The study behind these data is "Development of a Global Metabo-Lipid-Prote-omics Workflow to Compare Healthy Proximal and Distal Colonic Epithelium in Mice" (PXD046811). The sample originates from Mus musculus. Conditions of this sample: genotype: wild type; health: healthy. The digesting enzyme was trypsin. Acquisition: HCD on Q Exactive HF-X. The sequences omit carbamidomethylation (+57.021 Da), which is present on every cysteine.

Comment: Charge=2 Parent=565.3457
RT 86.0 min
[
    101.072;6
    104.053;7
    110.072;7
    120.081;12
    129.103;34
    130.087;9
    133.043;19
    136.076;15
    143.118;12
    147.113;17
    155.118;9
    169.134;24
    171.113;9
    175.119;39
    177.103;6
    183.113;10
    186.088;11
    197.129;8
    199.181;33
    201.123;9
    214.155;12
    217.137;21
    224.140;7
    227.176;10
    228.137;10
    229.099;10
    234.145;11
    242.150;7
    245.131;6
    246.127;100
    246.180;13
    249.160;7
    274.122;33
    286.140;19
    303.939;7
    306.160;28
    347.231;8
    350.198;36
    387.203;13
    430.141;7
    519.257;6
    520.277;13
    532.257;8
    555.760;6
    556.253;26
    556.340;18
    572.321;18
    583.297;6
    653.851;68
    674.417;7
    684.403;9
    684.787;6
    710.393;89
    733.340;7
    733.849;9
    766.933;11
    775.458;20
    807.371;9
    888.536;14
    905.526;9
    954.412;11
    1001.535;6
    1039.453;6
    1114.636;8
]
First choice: QLITDLVISK
Estimated confidence: 90%
Modifications: none | Elemental formula: C51H92N12O16 | Precursor mass error: +1.3 ppm | Explained intensity: 17% | Stretches of unproven order: Q1-L2, D5-L6
Peak labels: y1 +K (147.11) | y2 +S (234.15) | y3 +I (347.23) | y6 +DLV (674.42) | y7 +T (775.46) | y8 +I (888.54) | b2 +QL (242.15) | b6 (684.40) | y1-H2O (129.10) | y1-NH3 (130.09) | b2-H2O (224.14) | a1 (101.07) | a2 (214.16) | p-H2O++ (556.34)